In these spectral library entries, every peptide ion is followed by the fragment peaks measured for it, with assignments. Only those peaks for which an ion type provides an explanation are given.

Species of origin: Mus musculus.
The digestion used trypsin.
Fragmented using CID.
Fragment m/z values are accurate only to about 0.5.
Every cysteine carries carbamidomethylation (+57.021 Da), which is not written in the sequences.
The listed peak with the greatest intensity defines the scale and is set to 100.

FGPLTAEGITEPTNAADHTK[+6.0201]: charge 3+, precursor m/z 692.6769
387.37:35 b8^2, 415.25:9 b4, 480.90:15 y9^2, 498.34:27 b5-18, 499.32:11 b5-18+i,
516.23:16 b5, 569.23:11 b6-18, 577.34:12 y5, 587.29:10 b6, 595.85:10 y11^2,
624.98:100 y18^3, 648.20:14 y6, 681.04:27 y13^2, 716.50:6 b7, 745.85:26 y14^2,
762.20:10 y7, 781.24:36 y15^2, 831.70:91 y16^2, 888.08:13 y17^2, 936.68:28 y18^2,
960.48:28 y9, 961.46:16 y9+i, 965.21:13 y19^2, 987.53:7 b10, 1116.50:7 b11
Confidence in the match: fairly confident

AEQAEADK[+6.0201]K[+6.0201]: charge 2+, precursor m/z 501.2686
153.15:11 y1, 173.11:18 a2, 201.13:28 b2, 269.19:22 y2-18, 287.27:100 y2,
311.12:7 b3-18, 329.16:22 b3, 400.16:17 b4, 401.46:37 y7^2, 465.95:17 y8^2,
473.24:27 y4, 492.26:17 p-18^2, 529.14:18 b5, 530.11:7 b5+i, 584.24:7 y5-18,
600.15:12 b6, 602.31:38 y5, 673.38:73 y6, 674.36:17 y6+i, 697.25:9 b7-18,
715.25:53 b7, 716.26:19 b7+i, 783.44:7 y7-18, 784.45:27 y7-17, 785.41:6 y7-17+i,
801.42:39 y7, 802.36:12 y7+i
Confidence in the match: confident

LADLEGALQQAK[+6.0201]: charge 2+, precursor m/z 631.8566
352.19:15 y3, 385.20:14 a4, 480.17:32 y4, 524.15:16 b5-18, 542.19:38 b5,
581.21:38 b6-18, 582.39:11 b6-18+i, 593.26:29 y5, 594.39:10 y5+i, 599.34:10 b6,
622.61:53 p-18^2, 652.24:13 b7-18, 670.32:22 b7, 721.35:100 y7, 722.26:28 y7+i,
783.33:23 b8, 850.40:50 y8, 851.30:13 y8+i, 911.31:10 b9, 1078.58:10 y10,
1110.48:20 b11, 1111.45:10 b11+i
Confidence in the match: confident